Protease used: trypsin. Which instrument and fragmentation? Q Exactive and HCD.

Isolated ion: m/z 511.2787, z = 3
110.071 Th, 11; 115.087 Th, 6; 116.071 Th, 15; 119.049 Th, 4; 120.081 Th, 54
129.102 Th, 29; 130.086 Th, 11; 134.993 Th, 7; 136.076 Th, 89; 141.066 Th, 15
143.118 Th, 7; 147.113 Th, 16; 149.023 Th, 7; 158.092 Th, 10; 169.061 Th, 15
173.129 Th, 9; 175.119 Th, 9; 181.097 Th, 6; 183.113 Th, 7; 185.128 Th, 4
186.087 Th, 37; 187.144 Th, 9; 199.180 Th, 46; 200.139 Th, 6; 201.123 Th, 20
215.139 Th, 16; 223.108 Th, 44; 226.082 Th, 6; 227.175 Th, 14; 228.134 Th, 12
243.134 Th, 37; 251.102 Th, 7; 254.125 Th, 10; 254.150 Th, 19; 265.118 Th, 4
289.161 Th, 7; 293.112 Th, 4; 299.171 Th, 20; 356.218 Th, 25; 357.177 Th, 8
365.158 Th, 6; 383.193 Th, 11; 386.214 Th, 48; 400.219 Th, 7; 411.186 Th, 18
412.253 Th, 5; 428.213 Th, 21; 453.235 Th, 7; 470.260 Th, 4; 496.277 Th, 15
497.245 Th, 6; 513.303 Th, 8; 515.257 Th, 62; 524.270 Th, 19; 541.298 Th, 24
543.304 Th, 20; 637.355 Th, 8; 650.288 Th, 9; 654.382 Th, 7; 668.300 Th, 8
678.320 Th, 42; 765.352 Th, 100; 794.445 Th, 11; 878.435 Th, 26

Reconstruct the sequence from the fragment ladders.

Since the precursor at m/z 511.2787 has charge 3+, its neutral mass is 1530.814 Da.

From the C-terminus, the y series, with water plus one proton (19.018) as its origin:
y1 116.071: +97.053 = P
y3 386.214: +270.143 = perhaps N + R (order unknown)
y4 515.257: +129.043 = E
y5 678.320: +163.063 = Y
y6 765.352: +87.032 = S
y7 878.435: +113.083 = L/I
Step from the last y ion to MH+: 653.39 = unidentified residues

Reading the b ions from the N-terminus, with a proton (1.007) as the start:
b2 186.087: +185.080 = perhaps A + N, or G + Q (order unknown)
b3 299.171: +113.084 = L/I
b4 428.213: +129.042 = E
b5 541.298: +113.085 = L/I
b6 654.382: +113.084 = L/I

Partial sequence: <gap 185.080>LELLLSYE<gap 270.143>P. L is written for L/I.

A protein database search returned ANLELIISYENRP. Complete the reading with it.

185.080: AN, 185.080 by calculation
270.143: NR, 270.144 by calculation
Peptide mass: 1530.804 Da (calculated).

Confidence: near certain
Ion assignments:
- 116.071: y1
- 386.214: y3
- 515.257: y4
- 678.320: y5
- 765.352: y6
- 878.435: y7
- 186.087: b2
- 299.171: b3
- 428.213: b4
- 541.298: b5
- 654.382: b6
- 497.245: y4-H2O
- 169.061: b2-NH3
- 411.186: b4-NH3
- 524.270: b5-NH3
- 637.355: b6-NH3
- 158.092: a2
- 400.219: a4
- 513.303: a5
- 173.129: internal IS-CO
- 183.113: internal IS-H2O
- 199.180: internal LI-CO
- 200.139: internal NL-CO
- 201.123: internal IS
- 215.139: internal LE-CO
- 223.108: internal SY-CO
- 227.175: internal LI
- 228.134: internal NL
- 243.134: internal LE
- 251.102: internal SY
- 265.118: internal YE-CO
- 293.112: internal YE
- 356.218: internal LEL
- 357.177: internal NLE
- 470.260: internal NLEL
- 136.076: imm Y